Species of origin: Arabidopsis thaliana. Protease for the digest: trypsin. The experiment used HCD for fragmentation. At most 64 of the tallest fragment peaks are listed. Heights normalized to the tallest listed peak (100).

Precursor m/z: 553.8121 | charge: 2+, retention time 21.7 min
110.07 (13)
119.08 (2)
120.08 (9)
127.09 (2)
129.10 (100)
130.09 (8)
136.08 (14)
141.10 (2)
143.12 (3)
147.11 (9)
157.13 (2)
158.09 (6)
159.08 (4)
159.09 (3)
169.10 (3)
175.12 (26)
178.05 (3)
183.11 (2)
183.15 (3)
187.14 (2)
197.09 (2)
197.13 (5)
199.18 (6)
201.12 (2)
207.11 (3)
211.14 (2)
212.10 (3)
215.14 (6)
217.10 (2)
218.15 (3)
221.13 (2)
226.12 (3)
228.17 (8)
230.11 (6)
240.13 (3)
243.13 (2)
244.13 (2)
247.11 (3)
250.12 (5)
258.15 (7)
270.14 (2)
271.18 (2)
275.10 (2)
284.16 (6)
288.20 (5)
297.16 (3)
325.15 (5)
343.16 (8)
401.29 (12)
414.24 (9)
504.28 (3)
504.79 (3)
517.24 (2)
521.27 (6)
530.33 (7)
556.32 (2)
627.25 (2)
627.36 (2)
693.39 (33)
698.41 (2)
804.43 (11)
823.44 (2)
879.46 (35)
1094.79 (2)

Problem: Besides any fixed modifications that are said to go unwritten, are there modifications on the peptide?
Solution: Yes, list carbamidomethylation on E3.

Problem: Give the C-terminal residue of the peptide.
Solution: R, arginine.

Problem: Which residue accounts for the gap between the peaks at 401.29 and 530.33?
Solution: They sit 129.04 apart, and that matches glutamate (E) (residue mass 129.04).

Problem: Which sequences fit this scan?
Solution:
* VKE[Carbamidomethyl]YELLR (highly likely, 90%)

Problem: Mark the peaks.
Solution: 175.12 (y1), 288.20 (y2), 401.29 (y3), 530.33 (y4), 693.39 (y5), 879.46 (y6), 504.28 (y7++), 228.17 (b2), 414.24 (b3), 158.09 (y1-NH3), 271.18 (y2-NH3), 211.14 (b2-NH3), 136.08 (immonium Y), 504.79 (y7++ 13C)

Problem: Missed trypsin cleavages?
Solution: n = 1; after K2.

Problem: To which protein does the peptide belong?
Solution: Large ribosomal subunit protein uL5z (RPL11A, P42795), residues 88 to 95; it is shared, with other genes numbering 5.

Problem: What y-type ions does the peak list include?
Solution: y1, y2, y3, y4, y5, y6 and y7.